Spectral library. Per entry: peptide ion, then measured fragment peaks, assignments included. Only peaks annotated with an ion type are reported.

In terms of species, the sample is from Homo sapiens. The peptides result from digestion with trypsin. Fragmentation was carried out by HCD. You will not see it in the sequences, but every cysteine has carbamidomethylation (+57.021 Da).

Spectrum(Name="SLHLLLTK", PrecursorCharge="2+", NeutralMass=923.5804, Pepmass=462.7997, productMz=[110.0723, 129.1031, 130.0871, 147.1136, 173.1295, 187.1455, 199.1816, 201.1247, 215.1401, 223.1565, 227.1766, 230.1510, 248.1619, 251.1516, 310.2149, 320.1735, 328.2248, 338.1838, 340.2621, 343.2360, 353.7354, 361.2467, 362.7413, 364.2363, 433.2584, 441.3087, 451.2688, 456.3235, 474.3314, 477.3215, 536.3584, 546.3425, 564.3541, 569.4070, 587.4161, 659.4287, 677.4395, 706.4614, 724.4755], abundance=[52, 47, 34, 31, 100, 4, 8, 9, 7, 19, 13, 17, 38, 55, 3, 34, 5, 40, 3, 4, 5, 20, 60, 29, 3, 3, 22, 5, 35, 24, 5, 7, 21, 3, 49, 3, 8, 7, 39], ion=["H immonium", "y1-H2O", "y1-NH3", "y1", "a2", "internal LT-CO", "internal LL-CO", "b2", "internal LT", "internal LH-CO", "internal LL", "y2-H2O", "y2", "internal LH", "internal LLT-H2O", "b3-H2O", "internal LLT", "b3", "internal LLL", "y3-H2O", "y6-H2O++", "y3", "y6++", "internal LHL", "b4-H2O", "internal LLLT", "b4", "y4-H2O", "y4", "internal LHLL", "a5", "b5-H2O", "b5", "y5-H2O", "y5", "b6-H2O", "b6", "y6-H2O", "y6"])
Match probability: 99%

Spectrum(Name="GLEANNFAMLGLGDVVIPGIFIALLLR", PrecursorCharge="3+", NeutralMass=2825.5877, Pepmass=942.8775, productMz=[120.0812, 143.1186, 155.0825, 171.1137, 175.1197, 268.1653, 286.1411, 288.2033, 300.1567, 343.1638, 371.1897, 401.2897, 415.2370, 528.3182, 556.8638, 585.4078, 599.2799, 613.4070, 698.4859, 729.3296, 845.5623, 1015.6736, 1112.7216, 1225.8153, 1324.8741, 1403.6577], abundance=[4, 7, 11, 4, 4, 8, 2, 2, 4, 6, 2, 3, 4, 2, 16, 8, 3, 3, 4, 4, 11, 4, 100, 14, 4, 7], ion=["F immonium", "a2", "internal PG", "b2", "y1", "internal IPG", "internal LGD", "y2", "b3", "internal GLGD", "b4", "y3", "internal MLGL", "internal PGIFI", "y10++", "y5", "b6", "y11++", "y6", "b7-NH3", "y7", "y9", "y10", "y11", "y12", "b14"])
Match probability: 99%